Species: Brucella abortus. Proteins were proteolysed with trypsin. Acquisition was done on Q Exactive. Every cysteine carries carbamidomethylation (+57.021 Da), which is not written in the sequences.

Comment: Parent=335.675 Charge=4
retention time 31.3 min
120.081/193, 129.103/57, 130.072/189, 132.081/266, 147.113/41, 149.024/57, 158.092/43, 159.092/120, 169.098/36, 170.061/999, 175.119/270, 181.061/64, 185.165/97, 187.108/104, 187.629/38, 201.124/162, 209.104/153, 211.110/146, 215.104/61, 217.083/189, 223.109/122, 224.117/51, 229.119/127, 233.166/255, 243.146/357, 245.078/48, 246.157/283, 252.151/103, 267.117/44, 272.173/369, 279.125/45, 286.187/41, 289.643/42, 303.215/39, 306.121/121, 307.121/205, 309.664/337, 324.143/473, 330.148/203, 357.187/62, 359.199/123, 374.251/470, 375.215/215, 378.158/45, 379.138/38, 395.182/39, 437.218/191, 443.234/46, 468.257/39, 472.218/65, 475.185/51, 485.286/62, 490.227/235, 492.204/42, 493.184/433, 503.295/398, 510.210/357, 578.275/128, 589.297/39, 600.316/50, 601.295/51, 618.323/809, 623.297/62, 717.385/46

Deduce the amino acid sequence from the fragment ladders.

The neutral mass of the precursor (m/z 335.675, 4+) is 1338.671 Da.

For the y series, read from the C-terminus and start from water plus a proton (19.018):
y1 147.113: +128.095 = K
y2 303.215: +156.102 = R
y3 374.251: +71.036 = A
y4 503.295: +129.044 = E
y5 618.323: +115.028 = D
y6 717.385: +99.062 = V
Gap from the last y ion to MH+: 622.29 = residues not identified by this step

b-ion ladder, read starting at the N-terminus, from a single proton (1.007):
b2 324.143: +323.136 = tentatively H + W, order unknown
b3 395.182: +71.039 = A
b4 510.210: +115.028 = D
b5 623.297: +113.087 = L/I

Result: (323.136 Da)ADLVDEARK, incomplete where a mass is shown. Each L may be isoleucine.

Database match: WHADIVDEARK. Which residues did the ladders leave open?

Gap 323.136 -> WH (323.138)
Peptide mass: 1338.668 Da (calculated).

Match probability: 99%
Peak assignments: 147.11 y1, 303.22 y2, 374.25 y3, 187.63 y3^2, 503.30 y4, 252.15 y4^2, 618.32 y5, 309.66 y5^2, 717.39 y6, 359.20 y6^2, 324.14 b2, 395.18 b3, 510.21 b4, 623.30 b5, 129.10 y1-H2O, 286.19 y2-NH3, 485.29 y4-H2O, 243.15 y4-H2O^2, 600.32 y5-H2O, 601.30 y5-NH3, 492.20 b4-H2O, 357.19 int EAR, 437.22 int HADI, 472.22 int DEAR, 159.09 imm W